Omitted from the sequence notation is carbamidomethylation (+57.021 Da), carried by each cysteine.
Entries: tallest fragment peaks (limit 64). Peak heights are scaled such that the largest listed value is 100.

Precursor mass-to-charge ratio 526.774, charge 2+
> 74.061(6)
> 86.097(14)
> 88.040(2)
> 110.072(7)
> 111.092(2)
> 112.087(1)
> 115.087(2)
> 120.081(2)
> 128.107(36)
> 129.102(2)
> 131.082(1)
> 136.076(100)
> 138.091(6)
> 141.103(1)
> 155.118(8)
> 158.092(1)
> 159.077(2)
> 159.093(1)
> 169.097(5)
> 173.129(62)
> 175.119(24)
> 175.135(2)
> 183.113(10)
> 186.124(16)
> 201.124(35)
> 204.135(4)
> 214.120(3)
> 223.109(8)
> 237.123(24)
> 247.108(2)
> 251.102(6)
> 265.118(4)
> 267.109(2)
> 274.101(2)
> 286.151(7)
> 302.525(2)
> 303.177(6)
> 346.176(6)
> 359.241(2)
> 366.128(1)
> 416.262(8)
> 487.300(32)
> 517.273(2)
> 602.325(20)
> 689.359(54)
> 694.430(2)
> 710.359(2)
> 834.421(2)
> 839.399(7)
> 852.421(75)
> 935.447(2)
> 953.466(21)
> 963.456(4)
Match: VTYSDALQR - firm, 99%
Modified residues: none
Chemical formula: C45H73N13O16
Share of listed intensity explained: 81%
Backbone bonds with an ion: 8 of 8
Observed mass: 1051.533 Da
Marked peaks: imm. Y 136.076, y7 852.421, a2 173.129, y6 689.359, b2 201.124, y4 487.300, y1 175.119, TY-CO internal 237.123, y8 953.466, y5 602.325, imm. L/I 86.097, b2-H2O 183.113, YS-CO internal 223.109, y3 416.262, y2-NH3 286.151, imm. T 74.061, y2 303.177, YS internal 251.102, b3-H2O 346.176, TY internal 265.118, SDA internal 274.101, TY-H2O internal 247.108, imm. D 88.040, imm. R-NH3 112.087, YSD internal 366.128, y1-NH3 158.092

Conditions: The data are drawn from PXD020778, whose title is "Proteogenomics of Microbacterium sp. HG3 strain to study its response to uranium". The sample analysed here came from Microbacterium sp. Conditions of this sample: strain: HG3. Enzyme: trypsin. The instrument used was Q Exactive HF.